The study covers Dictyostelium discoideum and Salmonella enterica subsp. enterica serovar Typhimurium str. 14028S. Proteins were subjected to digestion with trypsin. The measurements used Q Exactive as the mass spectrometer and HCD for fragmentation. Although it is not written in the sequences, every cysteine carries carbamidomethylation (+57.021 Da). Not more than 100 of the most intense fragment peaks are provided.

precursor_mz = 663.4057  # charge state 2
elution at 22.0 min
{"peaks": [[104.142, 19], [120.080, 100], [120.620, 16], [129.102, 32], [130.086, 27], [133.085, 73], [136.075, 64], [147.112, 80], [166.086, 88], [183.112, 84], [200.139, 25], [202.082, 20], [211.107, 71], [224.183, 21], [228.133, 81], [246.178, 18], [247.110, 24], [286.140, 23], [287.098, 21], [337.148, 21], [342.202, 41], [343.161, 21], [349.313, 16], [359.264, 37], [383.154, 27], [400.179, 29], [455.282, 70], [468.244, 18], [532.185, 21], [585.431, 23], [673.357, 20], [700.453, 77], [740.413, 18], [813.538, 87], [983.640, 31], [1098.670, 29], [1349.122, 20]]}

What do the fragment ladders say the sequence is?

The precursor at m/z 663.4057, charge 2+, has a neutral mass of 1324.797 Da.

y series read C-terminus first; origin at water plus a proton (19.018):
y1 147.112: +128.094 = K
y2 246.178: +99.066 = V
y3 359.264: +113.086 = L/I
y5 585.431: +226.167 = tentatively L/I + L/I
y6 700.453: +115.022 = D
y7 813.538: +113.085 = L/I
y9 983.640: +170.102 = a gap that fits A + V, or G + L/I (order open)
y10 1098.670: +115.030 = D
Spacing between the final y ion and MH+: 227.13 = a gap that fits A + R, or L/I + N, or Q + V (order open)

Here is the b series, read from the N-terminus and starting from a proton (1.007):
b2 228.133: +227.126 = a gap that fits A + R, or L/I + N, or Q + V (order open)
b3 343.161: +115.028 = D
b4 400.179: +57.018 = G

b 400.179 plus y 813.538 differs from the neutral mass plus two protons by 113.09 = L/I

These singly charged ions give only part of the sequence: {227.126}DGLLD{226.167}LVK. Each L may be isoleucine.

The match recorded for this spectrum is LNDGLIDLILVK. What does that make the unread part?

LN accounts for the 227.126 gap (calc. 227.127).
LI accounts for the 226.167 gap (calc. 226.168).
Its calculated mass is 1324.797 Da, and the precursor gives 1324.797.

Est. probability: 0.99
Assigned peaks:
y1-H2O: 129.102
y1-NH3: 130.086
y1: 147.112
a2: 200.139
b2-NH3: 211.107
b2: 228.133
y2: 246.178
DGL internal: 286.140
NDG internal: 287.098
LID internal: 342.202
b3: 343.161
y3: 359.264
b4-NH3: 383.154
b4: 400.179
LIDL internal: 455.282
y5: 585.431
y6: 700.453
y7: 813.538
y9: 983.640
y10: 1098.670